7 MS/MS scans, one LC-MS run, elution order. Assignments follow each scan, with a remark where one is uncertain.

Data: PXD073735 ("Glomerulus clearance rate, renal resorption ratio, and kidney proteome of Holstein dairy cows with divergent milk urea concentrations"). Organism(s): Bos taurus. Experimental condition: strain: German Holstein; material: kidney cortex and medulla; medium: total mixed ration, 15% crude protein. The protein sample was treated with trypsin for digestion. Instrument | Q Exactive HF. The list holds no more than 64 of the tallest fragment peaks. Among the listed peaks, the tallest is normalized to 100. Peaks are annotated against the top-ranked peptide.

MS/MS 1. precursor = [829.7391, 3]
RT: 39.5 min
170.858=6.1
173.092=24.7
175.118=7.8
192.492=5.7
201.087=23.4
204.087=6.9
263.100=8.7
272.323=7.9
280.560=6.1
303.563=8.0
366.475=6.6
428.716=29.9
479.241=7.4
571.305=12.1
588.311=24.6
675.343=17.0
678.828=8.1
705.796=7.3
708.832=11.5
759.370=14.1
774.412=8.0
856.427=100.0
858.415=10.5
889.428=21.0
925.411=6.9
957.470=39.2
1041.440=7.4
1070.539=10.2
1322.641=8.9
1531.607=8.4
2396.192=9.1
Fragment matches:
856.427 → y(9)
957.470 → y(10)
428.716 → y(9)(2+)
759.370 → y(8)
571.305 → b(5)
708.832 → b(13)(2+)
858.415 → b(8)
175.118 → y(1)
479.241 → y(10)(2+)
Putative IDs:
  KEDVVASEEETQALTPGAQGPSSR as its M+1 isotope (probable, 90%)
Molecular formula: C102H168N30O42
Bonds covered: 7 of 23
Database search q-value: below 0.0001
Taxon: Bos taurus

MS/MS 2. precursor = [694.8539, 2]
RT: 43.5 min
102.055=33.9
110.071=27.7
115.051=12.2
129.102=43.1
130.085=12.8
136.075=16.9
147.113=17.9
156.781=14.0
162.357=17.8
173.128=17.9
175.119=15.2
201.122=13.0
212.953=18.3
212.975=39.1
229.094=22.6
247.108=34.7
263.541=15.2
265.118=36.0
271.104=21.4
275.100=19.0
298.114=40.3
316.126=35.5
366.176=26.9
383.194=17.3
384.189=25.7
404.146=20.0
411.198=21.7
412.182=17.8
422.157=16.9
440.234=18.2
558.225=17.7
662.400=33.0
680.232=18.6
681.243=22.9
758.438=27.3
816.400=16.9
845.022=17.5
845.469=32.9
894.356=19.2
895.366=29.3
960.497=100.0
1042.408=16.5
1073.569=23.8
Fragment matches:
960.497 → y(9)
129.102 → y(1)-H2O
298.114 → b(4)-H2O
316.126 → b(4)
102.055 → imm E
845.469 → y(8)
758.438 → y(7)
1073.569 → y(10)
229.094 → b(3)
411.198 → b(5)-H2O
147.113 → y(1)
412.182 → b(5)-NH3
130.085 → y(1)-NH3
115.051 → b(2)
Putative IDs:
  GGNSIDSGELQALK (confident, 99%)
Molecular formula: C57H97N17O23
Bonds covered: 7 of 13
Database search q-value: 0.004
Taxon: Bos taurus

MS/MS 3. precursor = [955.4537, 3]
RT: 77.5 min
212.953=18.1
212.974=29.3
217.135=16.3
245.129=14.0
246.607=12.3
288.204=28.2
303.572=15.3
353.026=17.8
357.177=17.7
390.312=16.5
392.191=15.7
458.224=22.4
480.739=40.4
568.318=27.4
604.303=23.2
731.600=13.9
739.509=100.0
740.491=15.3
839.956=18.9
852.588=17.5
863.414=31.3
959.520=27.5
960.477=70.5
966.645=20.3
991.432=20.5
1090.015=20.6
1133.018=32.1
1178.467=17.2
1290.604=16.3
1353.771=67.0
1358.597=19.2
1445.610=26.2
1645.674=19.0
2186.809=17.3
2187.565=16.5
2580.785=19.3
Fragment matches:
960.477 → y(9)
480.739 → y(9)(2+)
863.414 → y(8)
288.204 → y(2)
959.520 → b(9)
568.318 → b(6)
1445.610 → y(14)
604.303 → y(5)
1358.597 → y(13)
1645.674 → y(16)
357.177 → internal PGTT
Putative IDs:
  GTRPGVPFFFLEASD[Dehydrated]GDEPGTTNSDLR (unlikely, 15%)
  GTRPGVPFFFLEASDGD[Dehydrated]EPGTTNSDLR (unlikely, 15%)
  GTRPGVPFFFLEASDGDE[Dehydrated]PGTTNSDLR (unlikely, 5%)

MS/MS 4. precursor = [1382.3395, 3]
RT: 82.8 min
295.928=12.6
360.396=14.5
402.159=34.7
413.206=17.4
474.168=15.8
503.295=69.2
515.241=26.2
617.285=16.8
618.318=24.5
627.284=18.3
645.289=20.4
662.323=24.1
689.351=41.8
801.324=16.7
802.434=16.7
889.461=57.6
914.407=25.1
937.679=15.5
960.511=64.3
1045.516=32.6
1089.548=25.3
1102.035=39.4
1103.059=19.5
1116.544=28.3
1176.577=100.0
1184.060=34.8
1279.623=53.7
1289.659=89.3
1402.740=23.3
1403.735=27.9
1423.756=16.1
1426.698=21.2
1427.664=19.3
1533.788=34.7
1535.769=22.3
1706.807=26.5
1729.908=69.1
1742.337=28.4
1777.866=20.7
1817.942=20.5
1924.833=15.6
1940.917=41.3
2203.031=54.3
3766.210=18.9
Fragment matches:
1176.577 → y(11)
1289.659 → y(12)
503.295 → y(4)
1729.908 → y(16)
960.511 → y(9)
889.461 → y(8)
2203.031 → y(20)
689.351 → y(6)
1940.917 → b(17)
1102.035 → y(20)(2+)
402.159 → b(4)
1533.788 → y(14)
1403.735 → y(13) 13C
1706.807 → b(15)
515.241 → b(5)
1089.548 → y(10)
618.318 → y(5)
1402.740 → y(13)
1777.866 → b(16)
645.289 → b(6)-NH3
1427.664 → b(25)(2+)
802.434 → y(7)
Putative IDs:
  ASNEIFPSLDKNYQVAYPDC[Propionamide]SPVMILSEASLADLNTR as its M+2 isotope (confident, 99%)
Molecular formula: C181H284N46O61S2
Bonds covered: 17 of 36
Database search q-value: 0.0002
Taxon: Bos taurus

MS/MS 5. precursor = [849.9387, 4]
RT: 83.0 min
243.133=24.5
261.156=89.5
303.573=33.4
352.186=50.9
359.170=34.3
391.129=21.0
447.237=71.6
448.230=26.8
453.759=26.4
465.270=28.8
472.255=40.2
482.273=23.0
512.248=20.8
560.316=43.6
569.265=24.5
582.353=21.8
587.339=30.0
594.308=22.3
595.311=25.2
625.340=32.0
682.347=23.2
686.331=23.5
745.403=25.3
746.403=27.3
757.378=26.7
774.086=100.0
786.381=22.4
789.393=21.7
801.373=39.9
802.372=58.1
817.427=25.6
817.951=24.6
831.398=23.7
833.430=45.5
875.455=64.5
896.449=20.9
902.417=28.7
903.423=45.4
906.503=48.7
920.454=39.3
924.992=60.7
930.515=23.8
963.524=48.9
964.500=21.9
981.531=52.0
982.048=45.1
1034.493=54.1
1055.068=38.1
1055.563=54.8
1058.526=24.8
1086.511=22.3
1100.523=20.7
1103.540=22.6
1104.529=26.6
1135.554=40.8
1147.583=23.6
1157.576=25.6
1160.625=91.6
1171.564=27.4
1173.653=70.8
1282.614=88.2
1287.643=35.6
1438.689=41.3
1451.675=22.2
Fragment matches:
261.156 → y(2)
1282.614 → y(10)
447.237 → y(3)
1034.493 → y(8)
833.430 → y(6)
903.423 → y(7)-NH3
560.316 → y(4)
1438.689 → y(12)
1135.554 → y(9)
920.454 → y(7)
1287.643 → b(13)
746.403 → y(5)
682.347 → y(11)-H2O(2+)
1103.540 → y(21)-H2O(2+)
582.353 → b(6)
Putative IDs:
  VIINAATLTGAM[Oxidation]DIALGSGATGVFTNSSWLWNK as its M+1 isotope (probable, 90%)
Molecular formula: C152H239N39O47S
Bonds covered: 12 of 32
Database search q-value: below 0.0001
Taxon: Bos taurus

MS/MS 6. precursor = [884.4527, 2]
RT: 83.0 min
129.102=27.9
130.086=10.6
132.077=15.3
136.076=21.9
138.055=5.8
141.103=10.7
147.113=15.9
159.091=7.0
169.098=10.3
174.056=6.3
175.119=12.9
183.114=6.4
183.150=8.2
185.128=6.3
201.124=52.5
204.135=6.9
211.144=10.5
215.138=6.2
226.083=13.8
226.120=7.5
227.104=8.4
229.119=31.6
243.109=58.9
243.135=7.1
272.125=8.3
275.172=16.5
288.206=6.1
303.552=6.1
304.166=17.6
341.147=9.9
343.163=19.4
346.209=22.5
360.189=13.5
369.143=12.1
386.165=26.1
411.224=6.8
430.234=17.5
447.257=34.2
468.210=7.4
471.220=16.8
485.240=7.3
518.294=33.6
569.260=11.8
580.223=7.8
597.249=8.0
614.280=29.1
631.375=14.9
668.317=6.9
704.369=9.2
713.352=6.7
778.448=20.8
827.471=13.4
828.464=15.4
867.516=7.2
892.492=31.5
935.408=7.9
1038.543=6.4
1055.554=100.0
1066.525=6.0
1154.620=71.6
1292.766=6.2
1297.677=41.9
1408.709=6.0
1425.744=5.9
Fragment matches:
1055.554 → y(10)
1154.620 → y(11)
243.109 → internal NQ
201.124 → a(2)
1297.677 → y(12)
447.257 → y(5)
518.294 → y(6)
229.119 → b(2)
892.492 → y(9)
614.280 → b(5)
129.102 → y(1)-H2O
386.165 → internal NQE[Methyl]
346.209 → y(4)
136.076 → imm Y
778.448 → y(8)
343.163 → b(3)
430.234 → y(5)-NH3
471.220 → b(4)
275.172 → y(3)
147.113 → y(1)
631.375 → y(7)
130.086 → y(1)-NH3
704.369 → y(13)-H2O(2+)
272.125 → internal QE[Methyl]
597.249 → b(5)-NH3
485.240 → internal NQE[Methyl]V
243.135 → internal E[Methyl]V
713.352 → b(6)
185.128 → internal LA
215.138 → internal E[Methyl]V-CO
1408.709 → y(13)-NH3
1425.744 → y(13)
Putative IDs:
  DINQE[Methyl]VYNFLATAGAK (probable, 90%)
Molecular formula: C79H122N20O26
Bonds covered: 13 of 15
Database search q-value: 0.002
Taxon: Bos taurus

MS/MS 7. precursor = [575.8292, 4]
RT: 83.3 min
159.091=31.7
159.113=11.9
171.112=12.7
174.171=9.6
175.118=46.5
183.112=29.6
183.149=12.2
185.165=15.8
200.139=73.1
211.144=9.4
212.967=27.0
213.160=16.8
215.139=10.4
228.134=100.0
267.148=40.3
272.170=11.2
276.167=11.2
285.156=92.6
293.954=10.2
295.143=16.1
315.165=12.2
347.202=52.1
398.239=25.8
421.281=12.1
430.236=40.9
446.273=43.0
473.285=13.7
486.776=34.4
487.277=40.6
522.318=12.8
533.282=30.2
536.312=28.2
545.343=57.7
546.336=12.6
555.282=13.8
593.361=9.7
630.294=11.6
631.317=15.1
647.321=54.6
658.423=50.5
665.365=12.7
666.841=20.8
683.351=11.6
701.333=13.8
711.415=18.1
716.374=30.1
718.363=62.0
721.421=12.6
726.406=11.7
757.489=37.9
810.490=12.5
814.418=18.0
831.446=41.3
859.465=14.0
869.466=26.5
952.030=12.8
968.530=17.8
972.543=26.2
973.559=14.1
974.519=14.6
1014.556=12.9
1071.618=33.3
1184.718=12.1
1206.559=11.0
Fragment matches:
228.134 → b(2)
285.156 → b(3)
200.139 → a(2)
718.363 → y(6)
647.321 → y(5)
347.202 → y(3)
175.118 → y(1)
831.446 → y(7)
267.148 → y(4)(2+)
159.091 → imm W
533.282 → y(4)
398.239 → b(4)
814.418 → y(7)-NH3
968.530 → b(18)-NH3(2+)
213.160 → internal LV
185.165 → internal LV-CO
701.333 → y(6)-NH3
171.112 → internal LG
183.149 → internal LP-CO
421.281 → internal LPPI
630.294 → y(5)-NH3
683.351 → y(12)-NH3(2+)
276.167 → y(2)
211.144 → internal LP
Putative IDs:
  NLGLPPILVHSDLVLANWATR as its M+1 isotope (confident, 99%)
Molecular formula: C106H171N29O28
Bonds covered: 10 of 20
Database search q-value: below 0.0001
Taxon: Bos taurus